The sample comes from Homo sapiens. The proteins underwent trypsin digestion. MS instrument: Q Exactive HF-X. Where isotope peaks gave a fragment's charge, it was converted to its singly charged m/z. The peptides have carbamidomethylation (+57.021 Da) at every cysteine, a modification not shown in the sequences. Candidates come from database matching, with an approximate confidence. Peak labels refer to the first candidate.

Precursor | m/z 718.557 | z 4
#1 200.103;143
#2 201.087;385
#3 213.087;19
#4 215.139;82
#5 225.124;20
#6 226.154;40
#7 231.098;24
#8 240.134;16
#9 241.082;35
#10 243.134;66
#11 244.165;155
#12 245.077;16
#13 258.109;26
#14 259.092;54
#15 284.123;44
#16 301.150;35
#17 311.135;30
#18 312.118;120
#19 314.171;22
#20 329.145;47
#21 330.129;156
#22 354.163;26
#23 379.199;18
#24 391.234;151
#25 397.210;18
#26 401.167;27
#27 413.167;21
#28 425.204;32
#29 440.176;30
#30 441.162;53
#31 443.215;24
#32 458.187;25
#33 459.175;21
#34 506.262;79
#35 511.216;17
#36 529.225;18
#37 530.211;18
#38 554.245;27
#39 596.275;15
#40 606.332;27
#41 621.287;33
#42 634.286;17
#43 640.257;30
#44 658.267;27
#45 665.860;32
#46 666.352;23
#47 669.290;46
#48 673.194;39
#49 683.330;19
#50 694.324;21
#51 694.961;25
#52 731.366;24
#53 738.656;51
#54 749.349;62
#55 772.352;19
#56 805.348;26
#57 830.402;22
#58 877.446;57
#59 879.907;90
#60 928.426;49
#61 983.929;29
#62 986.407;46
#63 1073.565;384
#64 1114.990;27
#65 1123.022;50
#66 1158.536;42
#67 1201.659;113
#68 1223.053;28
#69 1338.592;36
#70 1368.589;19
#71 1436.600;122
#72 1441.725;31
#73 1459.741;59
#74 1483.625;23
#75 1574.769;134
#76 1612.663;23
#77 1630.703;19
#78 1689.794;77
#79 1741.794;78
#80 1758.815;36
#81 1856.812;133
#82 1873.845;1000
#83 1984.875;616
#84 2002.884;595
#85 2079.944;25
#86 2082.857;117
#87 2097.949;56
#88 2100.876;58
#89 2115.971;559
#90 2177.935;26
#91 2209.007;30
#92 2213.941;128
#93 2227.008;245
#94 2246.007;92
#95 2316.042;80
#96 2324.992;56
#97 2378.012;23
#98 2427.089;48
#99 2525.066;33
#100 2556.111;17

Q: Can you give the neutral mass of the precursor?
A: Mass (neutral) 2870.199 Da, computed as (m/z − 1.00728) × 4.

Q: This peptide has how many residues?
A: Residue count: 25.

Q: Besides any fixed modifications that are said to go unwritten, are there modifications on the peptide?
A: Yes, report phosphorylation on S11.

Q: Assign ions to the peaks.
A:
- 200.103: b3
- 201.087: int. AE
- 215.139: int. EL-CO
- 225.124: int. EL-H2O
- 226.154: y2-H2O
- 231.098: int. EE-CO
- 241.082: int. EE-H2O
- 243.134: int. EL
- 244.165: y2
- 245.077: int. ED
- 259.092: int. EE
- 301.150: a4
- 311.135: b4-H2O
- 312.118: int. AEE-H2O
- 314.171: int. AEL
- 329.145: b4
- 330.129: int. AEE
- 391.234: y3
- 401.167: int. AAEE
- 440.176: b5-H2O
- 443.215: int. EAEL
- 458.187: b5
- 459.175: int. EEAE
- 506.262: y4
- 511.216: b6-H2O
- 529.225: b6
- 621.287: y5
- 640.257: b7-H2O
- 658.267: b7
- 665.860: y11 2+
- 738.656: y18 3+
- 749.349: y6
- 805.348: y20 3+
- 877.446: y7
- 879.907: y15-H3PO4 2+
- 986.407: y16 2+
- 1073.565: y9
- 1158.536: y20-H3PO4 2+
- 1201.659: y10
- 1223.053: y21-H3PO4 2+
- 1441.725: y12-H2O
- 1459.741: y12
- 1574.769: y13
- 1689.794: y14
- 1758.815: y15-H3PO4
- 1873.845: y16-H3PO4
- 2002.884: y17-H3PO4
- 2082.857: y17-H2O
- 2100.876: y17
- 2115.971: y18-H3PO4
- 2213.941: y18
- 2316.042: y20-H3PO4
- 2324.992: y19-H2O
- 2525.066: y21-H2O

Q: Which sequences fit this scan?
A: GAAEEAELEDS(ph)DDEEKPVKQDDFPK - 99%

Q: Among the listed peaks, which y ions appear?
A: y2, y3, y4, y5, y6, y7, y9, y10, y11, y12, y13, y14, y16, y17, y18 and y20.

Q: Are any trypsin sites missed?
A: 1 found, after K19.

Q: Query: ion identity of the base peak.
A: m/z 1873.845: y16-H3PO4, the last 16 residues (DSDDEEKPVKQDDFPK), charge 1+ after loss of phosphoric acid.

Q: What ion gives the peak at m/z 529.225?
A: Peak at m/z 529.225, assigned b6: the first 6 residues (GAAEEA), charge 1+.